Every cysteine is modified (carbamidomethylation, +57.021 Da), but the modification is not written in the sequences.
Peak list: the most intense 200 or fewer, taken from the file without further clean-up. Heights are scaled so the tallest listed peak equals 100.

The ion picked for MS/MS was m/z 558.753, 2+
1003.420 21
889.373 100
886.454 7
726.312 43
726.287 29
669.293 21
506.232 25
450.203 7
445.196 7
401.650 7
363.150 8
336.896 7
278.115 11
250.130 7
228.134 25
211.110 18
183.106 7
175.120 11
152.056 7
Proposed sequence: INYGYTDDR [high, 99%]
Modifications: none
Chemical formula: C48H69N13O18
Calculated mass: 1115.4884 Da
Taxon: Escherichia coli
Cleavage: one end was not made by the enzyme
Order not shown by the fragments: T6-D8
Ion assignments: 175.120 is y1, 211.110 is b2-17, 228.134 is b2, 278.115 is internal NY, 445.196 is y7^2, 506.232 is y4, 669.293 is y5, 726.312 is y6, 889.373 is y7, 1003.420 is y8

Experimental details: Sample species: Escherichia coli. Sample details: extract: phosphopeptide enrichment. Enzyme: trypsin. The mass spectrometer used for acquisition was TripleTOF 5600.